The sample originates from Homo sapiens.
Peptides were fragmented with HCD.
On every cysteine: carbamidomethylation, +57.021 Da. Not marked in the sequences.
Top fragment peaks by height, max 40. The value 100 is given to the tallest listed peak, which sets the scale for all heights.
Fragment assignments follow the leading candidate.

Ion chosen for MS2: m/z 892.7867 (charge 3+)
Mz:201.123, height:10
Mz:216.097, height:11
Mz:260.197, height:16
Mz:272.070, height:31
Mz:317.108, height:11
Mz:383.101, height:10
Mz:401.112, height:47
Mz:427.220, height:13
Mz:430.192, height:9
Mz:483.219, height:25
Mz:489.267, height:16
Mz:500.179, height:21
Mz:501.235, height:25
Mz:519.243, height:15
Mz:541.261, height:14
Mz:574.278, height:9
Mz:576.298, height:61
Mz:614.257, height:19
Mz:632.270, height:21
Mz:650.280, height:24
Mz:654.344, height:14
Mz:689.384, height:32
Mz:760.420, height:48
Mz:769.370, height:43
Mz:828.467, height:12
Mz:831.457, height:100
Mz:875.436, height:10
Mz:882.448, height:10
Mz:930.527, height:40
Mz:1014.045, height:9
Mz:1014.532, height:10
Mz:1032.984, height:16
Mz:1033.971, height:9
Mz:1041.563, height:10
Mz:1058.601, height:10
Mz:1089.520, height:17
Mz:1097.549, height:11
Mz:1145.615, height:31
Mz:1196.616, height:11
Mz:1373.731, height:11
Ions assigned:
  260.197 y2
  489.267 y4
  576.298 y5
  689.384 y6
  760.420 y7
  831.457 y8
  930.527 y9
  1145.615 y11
  1373.731 y13
  1014.045 y19^2+
  519.243 b6
  650.280 b7
  1041.563 y10-NH3
  501.235 b6-H2O
  632.270 b7-H2O
  201.123 internal SL
  216.097 internal SQ
  317.108 internal SND
  427.220 internal PSLE
  430.192 internal ISND
  541.261 internal PSLEN
  654.344 internal PSLENL
Sequence: SSSGSLMPSLENLDLSQVAAISNDLK - highly likely
Calculated mass: 2675.3324 Da; Intensity explained: 63%; Taxon: Homo sapiens; Order not shown by the fragments: S1-L6, P8-L13, D14-L15, S16-Q17, N23-D24, L25-K26